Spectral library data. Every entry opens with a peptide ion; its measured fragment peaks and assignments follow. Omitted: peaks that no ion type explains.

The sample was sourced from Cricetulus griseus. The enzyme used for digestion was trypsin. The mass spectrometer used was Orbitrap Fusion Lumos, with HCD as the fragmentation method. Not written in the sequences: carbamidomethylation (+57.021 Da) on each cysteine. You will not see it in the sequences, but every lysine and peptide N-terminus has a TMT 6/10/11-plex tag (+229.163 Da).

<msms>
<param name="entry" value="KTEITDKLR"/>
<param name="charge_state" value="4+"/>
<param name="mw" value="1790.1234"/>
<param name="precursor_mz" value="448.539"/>
<mzs>158.093 175.119 230.171 294.218 323.235 344.743 409.263 431.272 465.805 487.815 501.985 507.325 573.843 602.860 628.435 645.462 844.511 861.537 1204.710</mzs>
<intensities>101 532 999 65 476 73 561 56 123 146 226 53 583 110 67 65 62 67 95</intensities>
<label>"y1-17" "y1" "cleaved tag" "b1^2" "y3^2" "b2^2" "b3^2" "y5^2" "b4^2" "y6^2" "b7^3" "b5-18^2" "b6^2" "y8^2" "y3-17" "y3" "y5-17" "y5" "y8"</label>
</msms>
Probability correct: 0.99

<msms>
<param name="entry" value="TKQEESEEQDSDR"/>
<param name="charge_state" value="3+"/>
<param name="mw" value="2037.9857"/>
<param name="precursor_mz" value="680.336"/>
<mzs>158.093 175.119 203.066 230.170 273.119 290.146 303.223 331.218 344.742 377.179 408.771 473.292 475.178 492.206 537.814 581.329 620.264 645.851 674.333 674.665 710.373 749.305 774.402 823.408 831.915 878.348 932.937 965.381 1076.415 1094.423 1223.464 1334.502 1351.525</mzs>
<intensities>129 999 75 651 124 72 90 99 140 941 101 277 66 93 331 275 236 403 111 244 341 196 79 70 386 69 304 310 63 193 159 66 125</intensities>
<label>"y1-17" "y1" "int DS" "cleaved tag" "y2-17" "y2" "a1" "b1" "b2^2" "y3" "b3^2" "b4^2" "y4-17" "y4" "b5^2" "b6^2" "y5" "b7^2" "parent-18^3" "parent-17^3" "b8^2" "y6" "b9^2" "b10-17^2" "b10^2" "y7" "b12^2" "y8" "y9-18" "y9" "y10" "y11-17" "y11"</label>
</msms>
Probability correct: 0.99

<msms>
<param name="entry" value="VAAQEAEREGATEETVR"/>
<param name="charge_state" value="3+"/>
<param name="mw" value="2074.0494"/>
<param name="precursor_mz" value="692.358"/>
<mzs>158.093 175.119 201.087 230.171 257.161 274.188 301.244 329.240 375.236 400.276 471.313 504.279 542.802 565.777 574.290 599.372 633.321 671.353 674.330 686.355 686.689 700.421 712.871 721.877 728.415 734.369 786.398 799.452 805.406 838.399 838.900 850.919 862.428 873.918 892.438 901.443 928.494 973.459 991.470 1130.545 1259.590 1330.625 1459.669</mzs>
<intensities>185 999 86 996 146 120 410 505 401 417 540 368 141 105 314 603 155 157 426 93 131 129 111 190 656 227 458 303 164 142 160 584 658 484 203 236 219 120 586 181 149 159 94</intensities>
<label>"y1-17" "y1" "int EA" "cleaved tag" "y2-17" "y2" "a1" "b1" "y3" "b2" "b3" "y4" "b8^2" "y10-17^2" "y10^2" "b4" "y5" "b11^2" "y12^2" "parent-18^3" "parent-17^3" "a5" "b12-18^2" "b12^2" "b5" "y6" "b13^2" "b6" "y7" "y15^2" "y15^2+i" "b14^2" "y8" "y16^2" "b15-18^2" "b15^2" "b7" "y9-18" "y9" "y10-17" "y11-17" "y12-17" "y13-17"</label>
</msms>
Probability correct: 0.99